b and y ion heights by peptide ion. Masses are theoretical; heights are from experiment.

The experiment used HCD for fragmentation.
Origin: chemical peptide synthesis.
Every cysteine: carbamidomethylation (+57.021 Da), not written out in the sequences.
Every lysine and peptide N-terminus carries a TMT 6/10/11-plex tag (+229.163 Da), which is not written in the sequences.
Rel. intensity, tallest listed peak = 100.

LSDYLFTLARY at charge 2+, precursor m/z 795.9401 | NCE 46
182.081 2 y1
338.182 5 y2
343.254 18 b1
409.219 4 y3
430.286 9 b2
545.313 100 b3
623.351 2 y5
708.377 61 b4
770.420 3 y6
821.461 40 b5
883.504 18 y7
968.529 10 b6
1046.567 10 y8
1069.577 2 b7
1161.594 1 y9
1248.626 3 y10
1253.698 2 b9

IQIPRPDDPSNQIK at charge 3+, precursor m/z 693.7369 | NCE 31
343.254 3 b1
376.276 6 y1
419.279 5 b5²⁺
458.277 1 y6²⁺
471.313 2 b2
489.360 3 y2
525.319 18 b7²⁺
582.832 100 b8²⁺
584.397 4 b3
617.418 1 y3
621.830 1 y9²⁺
731.461 1 y4
731.896 1 b11²⁺
748.407 3 y11²⁺
795.925 2 b12²⁺
804.949 1 y12²⁺
852.468 1 b13²⁺
868.978 5 y13²⁺
915.546 40 y6
1030.573 7 y7
1164.657 1 b8
1242.653 1 y9

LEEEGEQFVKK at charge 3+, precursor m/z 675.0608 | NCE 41
343.254 48 b1
367.270 10 y2²⁺
376.276 100 y1
416.805 10 y3²⁺
472.297 38 b2
490.339 17 y4²⁺
554.368 5 y5²⁺
601.339 29 b3
647.400 15 y7²⁺
711.922 6 y8²⁺
730.382 23 b4
733.534 24 y2
787.404 18 b5
832.602 10 y3
840.964 12 y10²⁺
916.446 33 b6
979.670 8 y4
1044.505 26 b7
1191.573 19 b8

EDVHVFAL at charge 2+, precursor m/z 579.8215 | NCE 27
203.139 4 y2
350.207 9 y3
355.687 96 b4²⁺
405.221 100 b5²⁺
449.276 2 y4
474.240 17 b2
478.756 79 b6²⁺
514.274 88 b7²⁺
573.308 13 b3
586.335 1 y5
685.403 4 y6
710.367 24 b4
809.435 18 b5

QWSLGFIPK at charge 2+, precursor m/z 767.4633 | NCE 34
358.229 34 b1
376.276 6 y1
473.328 100 y2
544.308 12 b2
586.413 9 y3
631.340 12 b3
733.481 3 y4
744.424 10 b4
790.502 13 y5
801.446 8 b5
903.586 4 y6
948.514 15 b6
990.619 5 y7
1061.598 16 b7
1176.698 5 y8

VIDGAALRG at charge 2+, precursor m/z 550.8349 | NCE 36
232.140 4 y2
329.239 36 b1
345.224 2 y3
386.719 2 y8²⁺
416.262 2 y4
442.323 9 b2
487.299 4 y5
513.319 25 b8²⁺
544.320 100 y6
557.350 60 b3
614.371 8 b4
659.347 12 y7
685.408 26 b5
756.445 41 b6
772.431 28 y8
869.529 7 b7